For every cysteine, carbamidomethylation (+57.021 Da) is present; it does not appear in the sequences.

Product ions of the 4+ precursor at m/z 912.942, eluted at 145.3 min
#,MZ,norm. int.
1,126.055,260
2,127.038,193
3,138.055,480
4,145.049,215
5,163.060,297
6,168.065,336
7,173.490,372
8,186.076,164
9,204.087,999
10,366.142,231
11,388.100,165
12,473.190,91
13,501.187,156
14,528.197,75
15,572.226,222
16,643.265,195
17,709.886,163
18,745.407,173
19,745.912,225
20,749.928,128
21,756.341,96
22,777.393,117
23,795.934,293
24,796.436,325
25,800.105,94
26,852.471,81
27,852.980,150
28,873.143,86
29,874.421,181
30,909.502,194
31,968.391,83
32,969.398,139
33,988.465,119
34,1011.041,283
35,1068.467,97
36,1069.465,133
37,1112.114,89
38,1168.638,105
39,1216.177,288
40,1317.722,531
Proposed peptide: VSINTVN(HexNAc2Hex5)LTAGPQVMEVTVFRR picked at isotope +1
Conf.: 0.90
Also possible: none
Modified residues: an N-glycan of composition HexNAc2Hex5 on N7
Calculated mass: 3646.7282 Da
Explained intensity: 55%
Backbone bonds with an ion: 5 of 21
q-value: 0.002
Species: Mus musculus
Order not fixed by the main ion series: V1-V6, G11-R22
Labelled peaks:
- HexNAc fragment, 138.055
- HexNAc-2H2O, 168.065
- HexNAc-H2O, 186.076
- HexNAc, 204.087
- HexHexNAc, 366.142
- Hex2HexNAc, 528.197
- y12^2, 709.886
- y13^2, 745.407
- y13^2 13C, 745.912
- y14^2, 795.934
- y14^2 13C, 796.436
- y15^2, 852.471
- y15^2 13C, 852.980
- y16^2, 909.502
- Y0^2, 1216.177
- Y1^2, 1317.722

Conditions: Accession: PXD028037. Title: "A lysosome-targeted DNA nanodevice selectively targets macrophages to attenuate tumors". The sample was obtained from Mus musculus. Digestion protease: trypsin. Which instrument and fragmentation? Orbitrap Fusion Lumos and HCD.